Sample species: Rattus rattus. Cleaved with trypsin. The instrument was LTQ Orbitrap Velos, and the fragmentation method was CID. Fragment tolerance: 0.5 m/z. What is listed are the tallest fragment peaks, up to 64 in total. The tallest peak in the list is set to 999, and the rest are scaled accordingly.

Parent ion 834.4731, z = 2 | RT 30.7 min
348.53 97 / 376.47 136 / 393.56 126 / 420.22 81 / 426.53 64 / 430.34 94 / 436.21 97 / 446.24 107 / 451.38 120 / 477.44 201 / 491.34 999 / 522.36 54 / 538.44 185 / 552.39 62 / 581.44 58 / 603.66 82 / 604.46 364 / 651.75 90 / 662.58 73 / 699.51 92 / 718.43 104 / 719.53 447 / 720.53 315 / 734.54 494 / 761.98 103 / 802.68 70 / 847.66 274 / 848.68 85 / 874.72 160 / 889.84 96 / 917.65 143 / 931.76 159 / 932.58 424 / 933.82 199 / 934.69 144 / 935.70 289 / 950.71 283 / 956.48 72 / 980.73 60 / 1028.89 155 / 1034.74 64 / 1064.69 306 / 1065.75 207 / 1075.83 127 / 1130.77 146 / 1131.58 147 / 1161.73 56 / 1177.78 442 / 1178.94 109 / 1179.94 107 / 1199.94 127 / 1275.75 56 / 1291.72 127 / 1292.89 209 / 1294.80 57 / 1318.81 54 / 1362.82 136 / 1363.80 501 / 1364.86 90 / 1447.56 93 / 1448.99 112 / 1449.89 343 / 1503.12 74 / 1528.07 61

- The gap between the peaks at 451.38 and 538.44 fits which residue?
  Measured gap 87.06 versus residue mass 87.03: a match to serine (S).

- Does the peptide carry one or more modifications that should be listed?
  Yes, an iTRAQ 8-plex tag on the N-terminus and an iTRAQ 8-plex tag on K10.

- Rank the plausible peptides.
  [+304.2054]-ADIDQSPVSK[+304.2054]
Reliability: almost certain

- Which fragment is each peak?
  b2 = 491.34, y4 = 734.54, b4 = 719.53, y8 = 1177.78, b3 = 604.46, y7 = 1064.69, b5 = 847.66, y9 = 1292.89, y7+i = 1065.75, y2 = 538.44, b8 = 1130.77, b6-NH3 = 917.65, b1 = 376.47, y1 = 451.38, y8+i = 1178.94, b5+i = 848.68, y9-NH3 = 1275.75

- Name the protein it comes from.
  Peptidyl-prolyl cis-trans isomerase G (Ppig, O55035, Rattus norvegicus), residues 680 to 689.

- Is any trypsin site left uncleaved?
  It has none.